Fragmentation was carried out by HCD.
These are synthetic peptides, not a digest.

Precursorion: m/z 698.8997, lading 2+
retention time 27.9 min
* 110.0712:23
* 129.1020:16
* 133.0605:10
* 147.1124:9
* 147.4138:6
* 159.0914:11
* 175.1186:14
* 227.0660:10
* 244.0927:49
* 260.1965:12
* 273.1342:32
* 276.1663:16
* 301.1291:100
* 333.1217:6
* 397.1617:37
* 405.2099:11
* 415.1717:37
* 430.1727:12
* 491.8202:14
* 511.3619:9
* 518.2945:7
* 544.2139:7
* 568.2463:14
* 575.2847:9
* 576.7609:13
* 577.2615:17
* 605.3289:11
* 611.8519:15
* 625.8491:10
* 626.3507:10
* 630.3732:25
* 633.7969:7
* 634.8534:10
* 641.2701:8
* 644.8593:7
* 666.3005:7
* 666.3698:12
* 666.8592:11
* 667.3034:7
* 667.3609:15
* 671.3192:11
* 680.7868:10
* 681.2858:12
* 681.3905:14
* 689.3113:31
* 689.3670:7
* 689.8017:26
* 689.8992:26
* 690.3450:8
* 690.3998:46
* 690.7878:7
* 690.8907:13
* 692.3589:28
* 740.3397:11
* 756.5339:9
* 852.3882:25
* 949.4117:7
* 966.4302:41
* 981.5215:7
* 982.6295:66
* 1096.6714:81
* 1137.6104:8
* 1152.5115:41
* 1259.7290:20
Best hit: HYNPEVKLGVIK 0.99
Calculated mass: 1395.7874 Da
Error: -1.9 ppm
Explained intensity: 50%
Order not fixed by the main ion series: P4-E5, K7-L8, G9-V10
Explained peaks: 110.07 is H immonium, 129.10 is y1-H2O, 147.11 is y1, 260.20 is y2, 273.13 is a2, 301.13 is b2, 397.16 is b3-H2O, 415.17 is b3, 491.82 is y9^2+, 625.85 is b11^2+, 626.35 is b11^2+ isotope, 630.37 is y11^2+, 641.27 is b5, 689.90 is prec-H2O^2+, 690.40 is prec-NH3^2+, 740.34 is b6, 756.53 is y7, 981.52 is b8, 982.63 is y9, 1096.67 is y10, 1137.61 is b10, 1259.73 is y11